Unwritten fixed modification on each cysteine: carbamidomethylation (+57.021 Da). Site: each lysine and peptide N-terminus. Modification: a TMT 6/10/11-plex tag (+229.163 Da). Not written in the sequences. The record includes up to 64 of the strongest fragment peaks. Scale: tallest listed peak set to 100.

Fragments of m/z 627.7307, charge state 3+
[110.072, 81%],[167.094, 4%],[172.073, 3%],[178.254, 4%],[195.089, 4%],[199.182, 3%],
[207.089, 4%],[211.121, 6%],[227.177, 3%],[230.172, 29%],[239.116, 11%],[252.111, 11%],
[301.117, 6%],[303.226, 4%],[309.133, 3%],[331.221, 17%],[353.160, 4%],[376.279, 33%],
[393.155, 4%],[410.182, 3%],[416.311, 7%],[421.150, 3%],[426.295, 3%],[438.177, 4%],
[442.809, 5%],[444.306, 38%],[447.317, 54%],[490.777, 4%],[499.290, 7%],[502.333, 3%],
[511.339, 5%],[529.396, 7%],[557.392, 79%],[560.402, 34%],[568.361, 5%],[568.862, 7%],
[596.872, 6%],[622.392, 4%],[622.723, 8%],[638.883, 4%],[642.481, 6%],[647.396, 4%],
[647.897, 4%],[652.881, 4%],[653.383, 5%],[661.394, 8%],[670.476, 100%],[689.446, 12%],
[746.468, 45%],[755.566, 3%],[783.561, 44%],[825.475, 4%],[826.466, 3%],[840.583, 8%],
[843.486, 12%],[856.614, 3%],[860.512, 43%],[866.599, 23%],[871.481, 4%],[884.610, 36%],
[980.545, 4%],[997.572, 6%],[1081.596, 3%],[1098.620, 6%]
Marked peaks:
- 376.279: y1+
- 447.317: y2+
- 560.402: y3+
- 689.446: y4+
- 746.468: y5+
- 860.512: y6+
- 997.572: y7+
- 499.290: y7++
- 1098.620: y8+
- 331.221: b1+
- 444.306: b2+
- 557.392: b3+
- 670.476: b4+
- 783.561: b5+
- 884.610: b6+
- 511.339: b7++
- 568.361: b8++
- 596.872: b9++
- 661.394: b10++
- 843.486: y6-NH3+
- 980.545: y7-NH3+
- 490.777: y7-NH3++
- 1081.596: y8-NH3+
- 426.295: b2-H2O+
- 866.599: b6-H2O+
- 502.333: b7-H2O++
- 652.881: b10-NH3++
- 303.226: a1+
- 416.311: a2+
- 529.396: a3+
- 642.481: a4+
- 755.566: a5+
- 856.614: a6+
- 172.073: internal NG
- 199.182: internal II-CO
- 211.121: internal TH-CO
- 227.177: internal II
- 239.116: internal TH
- 252.111: internal HN
- 301.117: internal NGE
- 309.133: internal HNG
- 353.160: internal THN
- 410.182: internal THNG
- 438.177: internal HNGE
- 110.072: H immonium
- 230.172: whole tag
- 568.862: b8++ isotope
- 653.383: b10-NH3++ isotope
Sequences that fit:
1) TIILITHNGEIAK [0.50]
2) TIIIITHNGEIAK [0.50]
The sequence fits with Ile and with Leu.

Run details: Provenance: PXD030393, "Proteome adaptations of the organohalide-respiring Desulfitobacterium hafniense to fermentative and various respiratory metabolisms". The material is from Desulfitobacterium hafniense DCB-2. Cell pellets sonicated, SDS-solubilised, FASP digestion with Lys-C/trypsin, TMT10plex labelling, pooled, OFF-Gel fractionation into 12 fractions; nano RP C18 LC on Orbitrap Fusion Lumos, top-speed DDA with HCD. Recorded for this sample: strain: DCB-2; material: cells; extract: OFF-Gel peptide fraction; fraction: 09. Enzymatic digestion was performed using trypsin. The mass spectrometer used was Orbitrap Fusion Lumos, with HCD as the fragmentation method.